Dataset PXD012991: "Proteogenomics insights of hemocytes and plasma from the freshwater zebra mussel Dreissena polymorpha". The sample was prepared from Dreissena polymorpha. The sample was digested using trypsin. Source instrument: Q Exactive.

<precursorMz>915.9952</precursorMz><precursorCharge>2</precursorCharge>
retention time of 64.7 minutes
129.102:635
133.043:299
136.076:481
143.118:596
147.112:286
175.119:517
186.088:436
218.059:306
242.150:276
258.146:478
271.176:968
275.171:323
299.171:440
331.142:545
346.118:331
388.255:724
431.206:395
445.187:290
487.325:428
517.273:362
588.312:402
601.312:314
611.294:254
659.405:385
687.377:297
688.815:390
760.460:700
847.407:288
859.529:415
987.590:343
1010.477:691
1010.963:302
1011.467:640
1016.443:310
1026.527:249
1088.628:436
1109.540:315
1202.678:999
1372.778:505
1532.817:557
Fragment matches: y1 +K 147.112, y2 +Q 275.171, y3 +L 388.255, y4 +V 487.325, y6 +TA 659.405, y7 +T 760.460, y8 +V 859.529, y9 +Q 987.590, y10 +T 1088.628, y11 +N 1202.678, y13 +GI 1372.778, y14 +C(cam) 1532.817, b3 +GAG 186.088, b4 +I 299.171, y1-H2O 129.102, y2-NH3 258.146, b7-H2O 611.294, a4 271.176, int(C(cam)G) 218.059, int(LQ) 242.150, int(GIC(cam)) 331.142, int(C(cam)GIN) 445.187, immonium C(cam) 133.043
Sequence: GAGIC(cam)GINTQVTTAVLQK 99%
Calculated mass: 1829.9669 Da; Measured neutral mass: 1829.976 Da; Residues the ladder does not order: G1-G3, G6-I7, T13-A14